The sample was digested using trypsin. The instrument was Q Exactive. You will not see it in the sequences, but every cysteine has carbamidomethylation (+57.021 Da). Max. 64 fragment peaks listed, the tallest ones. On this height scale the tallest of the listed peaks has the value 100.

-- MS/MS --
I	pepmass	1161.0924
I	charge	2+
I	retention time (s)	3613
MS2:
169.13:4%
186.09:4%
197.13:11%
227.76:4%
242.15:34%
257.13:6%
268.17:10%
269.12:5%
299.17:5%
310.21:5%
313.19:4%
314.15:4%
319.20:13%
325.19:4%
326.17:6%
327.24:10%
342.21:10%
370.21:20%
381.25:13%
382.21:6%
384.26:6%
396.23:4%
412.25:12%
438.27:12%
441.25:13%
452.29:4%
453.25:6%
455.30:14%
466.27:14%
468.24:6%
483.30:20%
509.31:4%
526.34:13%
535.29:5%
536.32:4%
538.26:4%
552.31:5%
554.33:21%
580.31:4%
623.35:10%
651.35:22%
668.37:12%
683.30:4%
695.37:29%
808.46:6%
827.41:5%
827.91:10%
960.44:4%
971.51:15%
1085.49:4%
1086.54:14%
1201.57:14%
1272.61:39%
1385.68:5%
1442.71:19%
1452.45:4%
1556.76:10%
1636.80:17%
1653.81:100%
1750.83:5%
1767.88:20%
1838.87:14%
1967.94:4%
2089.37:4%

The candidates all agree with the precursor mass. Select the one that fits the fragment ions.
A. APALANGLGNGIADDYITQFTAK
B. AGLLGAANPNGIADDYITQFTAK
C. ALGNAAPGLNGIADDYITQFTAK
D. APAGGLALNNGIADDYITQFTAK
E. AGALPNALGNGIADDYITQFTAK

B, peptide AGLLGAANPNGIADDYITQFTAK. The b and y ions that match come to 11 for A, 20 for B, 12 for C, 11 for D and 12 for E.

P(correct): 98%
What each peak is: y3 = 319.20, y4 = 466.27, y6 = 695.37, y7 = 808.46, y8 = 971.51, y9 = 1086.54, y10 = 1201.57, y11 = 1272.61, y12 = 1385.68, y13 = 1442.71, y14 = 1556.76, y15 = 1653.81, y15^2 = 827.41, y16 = 1767.88, y17 = 1838.87, b3 = 242.15, b5 = 412.25, b6 = 483.30, b7 = 554.33, b8 = 668.37, y15-NH3 = 1636.80, y16-NH3 = 1750.83, b7-H2O = 536.32, b8-NH3 = 651.35, a5 = 384.26, a6 = 455.30, a7 = 526.34, internal AN = 186.09, internal AAN = 257.13, internal PNG = 269.12, internal LGAA = 313.19, internal GAAN = 314.15, internal PNGI = 382.21, internal PNGIA = 453.25, y15^2 isotope = 827.91